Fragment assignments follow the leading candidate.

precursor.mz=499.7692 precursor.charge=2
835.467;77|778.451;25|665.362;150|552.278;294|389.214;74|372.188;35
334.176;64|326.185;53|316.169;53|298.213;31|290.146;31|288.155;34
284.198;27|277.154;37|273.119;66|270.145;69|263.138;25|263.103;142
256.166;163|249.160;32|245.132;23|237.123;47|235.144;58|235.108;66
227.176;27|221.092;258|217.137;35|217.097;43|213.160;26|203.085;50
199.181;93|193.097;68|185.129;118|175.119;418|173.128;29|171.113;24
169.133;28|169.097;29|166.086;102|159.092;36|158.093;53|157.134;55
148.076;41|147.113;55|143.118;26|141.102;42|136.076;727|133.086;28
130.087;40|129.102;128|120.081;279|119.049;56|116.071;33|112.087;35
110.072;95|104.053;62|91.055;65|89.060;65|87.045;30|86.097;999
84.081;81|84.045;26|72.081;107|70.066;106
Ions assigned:
175.119  y1 +R
290.146  y2 +D
389.214  y3 +V
552.278  y4 +Y
665.362  y5 +I
778.451  y6 +L
835.467  y7 +G
221.092  b2 +YG
334.176  b3 +L
158.093  y1-NH3
273.119  y2-NH3
372.188  y3-NH3
316.169  b3-H2O
193.097  a2
143.118  int GL-CO
171.113  int GL
199.181  int LI-CO
227.176  int LI
235.144  int YV-CO
249.160  int IY-CO
263.138  int YV
277.154  int IY
284.198  int GLI
72.081  Imm-V
86.097  Imm-L/I
112.087  Imm-R-NH3
136.076  Imm-Y
Candidate peptides:
1. YGLIYVDR (confidence 0.99)
Molecular formula: C47H71N11O13
Error: +0.6 ppm
Share of listed intensity explained: 62%
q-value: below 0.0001
Residues the ladder does not order: none

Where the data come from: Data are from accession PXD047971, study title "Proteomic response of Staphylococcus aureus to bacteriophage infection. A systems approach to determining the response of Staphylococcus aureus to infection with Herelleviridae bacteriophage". Sample source (organism): Staphylococcus aureus. Cells were lysed with lysostaphin and deoxycholate, reduced with TCEP, alkylated with chloroacetamide, precipitated with chloroform-methanol, digested with trypsin and desalted on C18. Analysis was by nanoLC reversed-phase C18 on a Q Exactive HF-X with nano-ESI. Sample conditions: strain: SA191REV (sequence type 239); material: cells; medium: LB. Peptides were generated by digestion with trypsin.